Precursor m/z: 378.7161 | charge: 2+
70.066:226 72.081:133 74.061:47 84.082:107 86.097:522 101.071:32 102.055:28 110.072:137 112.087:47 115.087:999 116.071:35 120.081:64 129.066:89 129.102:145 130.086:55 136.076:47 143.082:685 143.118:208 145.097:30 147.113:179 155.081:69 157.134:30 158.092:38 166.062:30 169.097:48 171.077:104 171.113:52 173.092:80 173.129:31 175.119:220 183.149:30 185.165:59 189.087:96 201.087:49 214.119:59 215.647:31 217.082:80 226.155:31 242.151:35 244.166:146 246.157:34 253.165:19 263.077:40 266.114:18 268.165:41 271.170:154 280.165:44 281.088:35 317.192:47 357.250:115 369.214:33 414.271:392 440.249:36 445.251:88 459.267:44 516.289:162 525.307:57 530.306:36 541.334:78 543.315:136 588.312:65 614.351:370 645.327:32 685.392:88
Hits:
  AAAEGPLK (confidence 0.98)
Calculated mass: 755.4178 Da
Taxon: Frankia alni
Residues the ladder does not order: P6-L7
Fragment assignments:
imm P	70.066
imm K-NH3	84.082
imm L/I	86.097
imm E	102.055
a_2	115.087
y_1-H2O	129.102
y_1-NH3	130.086
b_2	143.082
y_1	147.113
int(GP)	155.081
int(AE-CO)	173.092
int(AE)	201.087
b_3	214.119
int(GPL)	268.165
y_3	357.250
y_4	414.271
y_5-H2O	525.307
y_5	543.315
y_6	614.351
y_7	685.392

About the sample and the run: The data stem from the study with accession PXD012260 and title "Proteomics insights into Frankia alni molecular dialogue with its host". The analysed material came from Frankia alni ACN14a. Sample conditions: strain: ACN14a. The protease used was trypsin. The peptides were measured on Q Exactive.